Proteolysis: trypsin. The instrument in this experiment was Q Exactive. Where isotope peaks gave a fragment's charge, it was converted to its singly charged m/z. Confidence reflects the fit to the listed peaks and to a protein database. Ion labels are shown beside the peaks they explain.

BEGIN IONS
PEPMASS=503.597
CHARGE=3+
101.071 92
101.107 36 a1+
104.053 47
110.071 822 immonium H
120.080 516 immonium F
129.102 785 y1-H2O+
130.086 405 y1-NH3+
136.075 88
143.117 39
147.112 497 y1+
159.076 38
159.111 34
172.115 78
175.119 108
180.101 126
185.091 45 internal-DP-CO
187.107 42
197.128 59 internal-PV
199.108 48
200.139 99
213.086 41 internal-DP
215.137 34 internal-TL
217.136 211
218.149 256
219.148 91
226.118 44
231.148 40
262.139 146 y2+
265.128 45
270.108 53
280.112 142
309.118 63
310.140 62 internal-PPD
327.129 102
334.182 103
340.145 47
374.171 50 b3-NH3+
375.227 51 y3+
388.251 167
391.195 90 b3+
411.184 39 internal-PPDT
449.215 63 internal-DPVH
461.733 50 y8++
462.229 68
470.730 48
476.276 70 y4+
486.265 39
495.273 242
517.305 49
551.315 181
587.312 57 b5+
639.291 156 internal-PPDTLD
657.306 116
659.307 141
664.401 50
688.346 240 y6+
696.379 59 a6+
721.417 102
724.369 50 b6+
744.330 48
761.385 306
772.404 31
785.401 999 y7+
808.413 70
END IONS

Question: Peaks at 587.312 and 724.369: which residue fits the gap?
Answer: The gap equals 137.057 and corresponds to histidine (H), which has a residue mass of 137.059.

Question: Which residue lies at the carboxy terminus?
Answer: K, lysine.

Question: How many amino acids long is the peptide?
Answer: The peptide is 13 residues long.

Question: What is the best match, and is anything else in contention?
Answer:
- KFDPVHPPDTLDK | 0.99